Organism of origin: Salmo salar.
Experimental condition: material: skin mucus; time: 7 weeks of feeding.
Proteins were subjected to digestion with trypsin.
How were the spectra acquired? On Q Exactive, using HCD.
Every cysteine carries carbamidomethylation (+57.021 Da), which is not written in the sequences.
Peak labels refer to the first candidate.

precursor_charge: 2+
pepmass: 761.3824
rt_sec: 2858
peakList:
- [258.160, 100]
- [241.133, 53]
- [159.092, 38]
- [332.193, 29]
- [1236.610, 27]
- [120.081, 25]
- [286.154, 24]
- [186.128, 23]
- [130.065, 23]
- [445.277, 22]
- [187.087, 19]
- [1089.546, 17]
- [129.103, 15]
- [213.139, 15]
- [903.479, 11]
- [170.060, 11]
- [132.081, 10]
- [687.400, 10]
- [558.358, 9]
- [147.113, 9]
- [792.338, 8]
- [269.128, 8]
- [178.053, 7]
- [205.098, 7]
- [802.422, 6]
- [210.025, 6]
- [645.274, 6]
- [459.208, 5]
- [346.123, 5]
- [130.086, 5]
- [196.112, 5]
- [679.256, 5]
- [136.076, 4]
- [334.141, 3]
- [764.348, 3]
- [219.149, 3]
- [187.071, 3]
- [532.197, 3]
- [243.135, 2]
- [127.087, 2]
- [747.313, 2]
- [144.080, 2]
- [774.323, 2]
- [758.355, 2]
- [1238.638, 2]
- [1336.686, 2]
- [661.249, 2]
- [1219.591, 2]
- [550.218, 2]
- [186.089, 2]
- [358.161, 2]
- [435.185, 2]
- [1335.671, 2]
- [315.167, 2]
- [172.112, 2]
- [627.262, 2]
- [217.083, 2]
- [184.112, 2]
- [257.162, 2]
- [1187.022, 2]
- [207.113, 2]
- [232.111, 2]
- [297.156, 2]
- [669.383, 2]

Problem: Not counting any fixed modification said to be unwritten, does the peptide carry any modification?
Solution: The answer is no.

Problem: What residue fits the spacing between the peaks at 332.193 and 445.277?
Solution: The separation is 113.084, consistent with leucine or isoleucine (L/I) at residue mass 113.084.

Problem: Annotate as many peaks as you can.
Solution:
y(1): 147.113
y(3): 332.193
y(4): 445.277
y(5): 558.358
y(6): 687.400
y(8): 903.479
y(10): 1089.546
y(11): 1236.610
y(12): 1335.671
b(2): 286.154
y(1)-H2O: 129.103
y(1)-NH3: 130.086
y(2)-H2O: 257.162
y(3)-NH3: 315.167
y(11)-NH3: 1219.591
a(2): 258.160
internal GQ: 186.089
internal GE: 187.071
internal FG: 205.098
internal TD: 217.083
internal EL: 243.135
internal FGE: 334.141
internal ETD: 346.123
internal DEL: 358.161
internal FGET: 435.185
internal TDEL: 459.208
Imm-F: 120.081
Imm-W: 159.092
y(12) isotope: 1336.686

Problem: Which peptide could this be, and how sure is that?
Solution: WVFGETDELIGQK - 0.99

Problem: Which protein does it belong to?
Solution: Triosephosphate isomerase (LOC106583351, A0A1S3P5Q0), residues 99 to 111 (not unique: other genes encoding it, 1).

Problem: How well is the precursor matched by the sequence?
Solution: Calculation gives m/z 761.3828, hence an error of -0.6 ppm.

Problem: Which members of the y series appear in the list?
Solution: y1, y3, y4, y5, y6, y8, y10, y11 and y12.

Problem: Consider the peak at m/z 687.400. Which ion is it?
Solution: m/z 687.400 corresponds to y(6), i.e. the last 6 residues (ELIGQK), charge 1+.